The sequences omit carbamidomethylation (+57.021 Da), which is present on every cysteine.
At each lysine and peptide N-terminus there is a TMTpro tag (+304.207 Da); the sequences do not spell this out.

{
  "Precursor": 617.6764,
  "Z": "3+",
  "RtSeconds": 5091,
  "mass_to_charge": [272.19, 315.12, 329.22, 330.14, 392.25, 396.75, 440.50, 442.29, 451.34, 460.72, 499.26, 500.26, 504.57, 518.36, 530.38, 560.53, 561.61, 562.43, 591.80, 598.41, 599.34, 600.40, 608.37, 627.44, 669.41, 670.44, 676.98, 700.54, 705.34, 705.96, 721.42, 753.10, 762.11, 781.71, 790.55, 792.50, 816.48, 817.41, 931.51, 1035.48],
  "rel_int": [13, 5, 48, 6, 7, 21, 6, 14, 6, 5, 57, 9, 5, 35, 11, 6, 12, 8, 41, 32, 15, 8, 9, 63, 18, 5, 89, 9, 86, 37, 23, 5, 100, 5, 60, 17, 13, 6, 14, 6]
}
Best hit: MTALAQDFAVGLGPR
Estimated probability: 0.99
Alternative assignments: none
Mods: only the fixed ones
Molecular formula: C76[13C]7H136N20[15N]2O23S
Monoisotopic mass: 1850.0045 Da
Bonds covered: 11 of 14
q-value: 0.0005
Source protein: Carnitine O-palmitoyltransferase 1, liver isoform (CPT1A, P50416)
Position in protein: 202-216
Taxon: Homo sapiens
Measured neutral mass: 1850.007 Da
Order taken from the database: M1-A3, P14-R15
Peak assignments: 272.19 [y2]; 329.22 [y3]; 442.29 [y4]; 499.26 [y5]; 598.41 [y6]; 669.41 [y7]; 816.48 [y8]; 931.51 [y9]; 530.38 [y10++]; 608.37 [b3]; 721.42 [b4]; 792.50 [b5]; 396.75 [b5++]; 1035.48 [b7]; 518.36 [b7++]; 591.80 [b8++]; 627.44 [b9++]; 676.98 [b10++]; 705.34 [b11++]; 762.11 [b12++]; 790.55 [b13++]; 753.10 [b12-H2O++]; 500.26 [y5 iso1]; 599.34 [y6 iso1]; 670.44 [y7 iso1]; 817.41 [y8 iso1]

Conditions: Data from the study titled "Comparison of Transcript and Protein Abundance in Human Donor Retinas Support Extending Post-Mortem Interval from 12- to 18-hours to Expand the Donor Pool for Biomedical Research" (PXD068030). Organism of origin: Homo sapiens. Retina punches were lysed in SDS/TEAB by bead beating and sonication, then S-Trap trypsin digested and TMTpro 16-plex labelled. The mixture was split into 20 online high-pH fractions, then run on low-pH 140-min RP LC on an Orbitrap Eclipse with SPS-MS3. Sample details: material: retina (macular punch inferior to fovea); mixed in multiplex: post-mortem interval 12 h and 18 h, 7 donors; fraction: high pH fraction 30% acetonitrile. Protein digestion was performed with trypsin. The instrument was Orbitrap Eclipse, and the fragmentation method was CID. Fragments were measured at unit resolution, so match them within 0.5 m/z.